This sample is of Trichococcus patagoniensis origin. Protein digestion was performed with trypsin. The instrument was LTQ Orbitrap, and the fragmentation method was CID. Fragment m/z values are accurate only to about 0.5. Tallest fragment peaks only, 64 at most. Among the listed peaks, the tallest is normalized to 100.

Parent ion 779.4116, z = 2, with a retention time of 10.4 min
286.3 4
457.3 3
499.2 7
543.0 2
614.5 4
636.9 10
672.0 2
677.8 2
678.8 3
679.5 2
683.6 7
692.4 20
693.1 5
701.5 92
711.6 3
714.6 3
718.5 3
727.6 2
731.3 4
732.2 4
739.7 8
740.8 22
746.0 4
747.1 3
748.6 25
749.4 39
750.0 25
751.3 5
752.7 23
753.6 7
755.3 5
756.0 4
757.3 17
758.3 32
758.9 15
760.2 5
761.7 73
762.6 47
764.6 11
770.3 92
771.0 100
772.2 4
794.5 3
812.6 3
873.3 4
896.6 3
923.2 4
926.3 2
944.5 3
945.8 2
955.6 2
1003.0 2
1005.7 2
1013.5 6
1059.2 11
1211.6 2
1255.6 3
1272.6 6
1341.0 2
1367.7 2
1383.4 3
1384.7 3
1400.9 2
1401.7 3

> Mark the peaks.
1059.2 y_10
1272.6 y_12
636.9 y_12^2
1401.7 y_13
701.5 y_13^2
286.3 b_2
499.2 b_4
926.3 b_8
1211.6 b_11
944.5 y_9-H2O
1255.6 y_12-NH3
692.4 b_13^2 or y_13-H2O^2
770.3 precursor-H2O^2

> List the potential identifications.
{"REGRPSENATLTAR": "99%"}

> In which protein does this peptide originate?
Polyribonucleotide nucleotidyltransferase (pnp, A0A2T5IRH4), residues 79 to 92.